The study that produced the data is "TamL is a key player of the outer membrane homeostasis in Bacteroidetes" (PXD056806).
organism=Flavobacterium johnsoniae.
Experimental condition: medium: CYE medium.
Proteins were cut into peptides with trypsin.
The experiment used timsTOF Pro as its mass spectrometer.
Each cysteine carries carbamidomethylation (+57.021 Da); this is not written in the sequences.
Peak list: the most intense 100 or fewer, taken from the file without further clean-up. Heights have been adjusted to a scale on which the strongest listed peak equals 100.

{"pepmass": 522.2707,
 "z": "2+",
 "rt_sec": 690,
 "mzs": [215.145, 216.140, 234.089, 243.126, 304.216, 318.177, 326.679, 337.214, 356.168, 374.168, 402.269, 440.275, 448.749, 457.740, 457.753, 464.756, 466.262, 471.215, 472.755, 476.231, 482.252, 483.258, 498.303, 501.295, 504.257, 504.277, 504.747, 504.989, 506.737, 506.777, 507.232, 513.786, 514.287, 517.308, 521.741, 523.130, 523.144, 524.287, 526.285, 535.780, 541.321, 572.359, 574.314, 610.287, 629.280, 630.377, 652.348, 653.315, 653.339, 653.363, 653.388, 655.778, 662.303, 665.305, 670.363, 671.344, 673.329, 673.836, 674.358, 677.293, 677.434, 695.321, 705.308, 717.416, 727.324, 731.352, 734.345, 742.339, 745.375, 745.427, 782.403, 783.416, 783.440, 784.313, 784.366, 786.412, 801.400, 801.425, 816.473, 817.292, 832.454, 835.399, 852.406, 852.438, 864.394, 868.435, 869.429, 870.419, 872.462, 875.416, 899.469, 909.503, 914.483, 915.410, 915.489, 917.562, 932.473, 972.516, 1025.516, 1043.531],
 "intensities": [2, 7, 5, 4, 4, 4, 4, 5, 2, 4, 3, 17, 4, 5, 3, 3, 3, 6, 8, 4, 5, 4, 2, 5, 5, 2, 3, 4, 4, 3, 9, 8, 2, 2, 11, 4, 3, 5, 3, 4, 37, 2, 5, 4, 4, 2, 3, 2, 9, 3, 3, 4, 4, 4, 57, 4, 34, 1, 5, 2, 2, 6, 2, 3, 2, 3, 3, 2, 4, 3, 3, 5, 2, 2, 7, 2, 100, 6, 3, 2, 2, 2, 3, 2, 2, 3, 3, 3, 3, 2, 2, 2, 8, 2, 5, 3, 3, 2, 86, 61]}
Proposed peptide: ELMETHKR
P(correct): 0.99
PTMs: none
Elemental formula: C43H74N14O14S
Theoretical neutral mass: 1042.5230 Da
Bond coverage: 6 of 7
From protein: Thiol-disulfide isomerase or thioredoxin (SAMN05444388_11195, A0A1M5TEG4)
Protein positions: 157-164
Species: Flavobacterium johnsoniae
Fragment ions: 326.679 -> y5-H2O++ | 356.168 -> b3-H2O | 374.168 -> b3 | 440.275 -> y3 | 448.749 -> y7-H2O++ | 457.753 -> y7++ | 524.287 -> y4-NH3 | 541.321 -> y4 | 652.348 -> y5-H2O | 653.339 -> y5-NH3 | 670.363 -> y5 | 784.366 -> y6-NH3 | 801.400 -> y6 | 852.406 -> b7-NH3 | 869.429 -> b7 | 914.483 -> y7 | 915.489 -> y7 M+1 | 1043.531 -> precursor